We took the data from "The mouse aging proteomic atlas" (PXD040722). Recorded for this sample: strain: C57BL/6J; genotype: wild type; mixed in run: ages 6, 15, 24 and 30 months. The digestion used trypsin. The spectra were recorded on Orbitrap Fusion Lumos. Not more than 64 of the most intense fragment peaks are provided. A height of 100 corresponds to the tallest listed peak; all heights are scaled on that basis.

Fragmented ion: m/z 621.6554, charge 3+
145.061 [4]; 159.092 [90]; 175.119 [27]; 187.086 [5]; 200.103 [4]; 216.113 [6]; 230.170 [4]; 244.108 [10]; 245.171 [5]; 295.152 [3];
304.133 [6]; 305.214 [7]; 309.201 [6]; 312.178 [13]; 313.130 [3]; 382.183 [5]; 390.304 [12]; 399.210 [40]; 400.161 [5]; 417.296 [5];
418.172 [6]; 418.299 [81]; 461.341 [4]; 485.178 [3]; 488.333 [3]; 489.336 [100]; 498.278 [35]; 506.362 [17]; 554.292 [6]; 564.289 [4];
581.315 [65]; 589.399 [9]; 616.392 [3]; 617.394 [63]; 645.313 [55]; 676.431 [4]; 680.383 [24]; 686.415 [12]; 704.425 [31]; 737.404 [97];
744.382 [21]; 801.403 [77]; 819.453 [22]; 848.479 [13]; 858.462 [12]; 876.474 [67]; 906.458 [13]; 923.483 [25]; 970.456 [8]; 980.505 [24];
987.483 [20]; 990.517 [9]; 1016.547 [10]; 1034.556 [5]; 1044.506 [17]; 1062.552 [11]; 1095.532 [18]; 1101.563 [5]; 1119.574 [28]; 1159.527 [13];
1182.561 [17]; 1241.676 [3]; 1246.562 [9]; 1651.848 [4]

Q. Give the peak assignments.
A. 175.119 = y(1) +R, 312.178 = y(2) +H, 399.210 = y(3) +S, 498.278 = y(4) +V, 645.313 = y(5) +M(ox), 744.382 = y(6) +V, 801.403 = y(7) +G, 987.483 = y(8) +W, 1044.506 = y(9) +G, 1159.527 = y(10) +N(deam), 1246.562 = y(11) +S, 418.299 = b(1) +(tmtpro)-L, 489.336 = b(2) +A, 617.394 = b(3) +Q, 704.425 = b(4) +S, 819.453 = b(5) +N(deam), 876.474 = b(6) +G, 1062.552 = b(7) +W, 1119.574 = b(8) +G, 295.152 = y(2)-NH3, 382.183 = y(3)-NH3, 581.315 = y(5)-CH4SO, 680.383 = y(6)-CH4SO, 737.404 = y(7)-CH4SO, 923.483 = y(8)-CH4SO, 970.456 = y(8)-NH3, 980.505 = y(9)-CH4SO, 1095.532 = y(10)-CH4SO, 1182.561 = y(11)-CH4SO, 686.415 = b(4)-H2O, 858.462 = b(6)-H2O, 1101.563 = b(8)-H2O, 390.304 = a(1), 461.341 = a(2), 589.399 = a(3), 676.431 = a(4), 848.479 = a(6), 1034.556 = a(7), 200.103 = internal-AQ, 216.113 = internal-GW-CO, 244.108 = internal-GW, 304.133 = internal-GVM(ox), 159.092 = imm W, 305.214 = intact tag

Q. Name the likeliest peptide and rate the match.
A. (tmtpro)-LAQSN(deam)GWGVM(ox)VSHR, 99%

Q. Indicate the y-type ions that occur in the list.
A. y1, y2, y3, y4, y5, y6, y7, y8, y9, y10 and y11.

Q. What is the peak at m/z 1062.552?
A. It is b(7) at m/z 1062.552: the first 7 residues (LAQSNGW), charge 1+.

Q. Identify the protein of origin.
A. Alpha-enolase (Eno1, P17182), residues 359 to 372; number of other genes with the same peptide: 1.

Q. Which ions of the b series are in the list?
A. b1, b2, b3, b4, b5, b6, b7 and b8.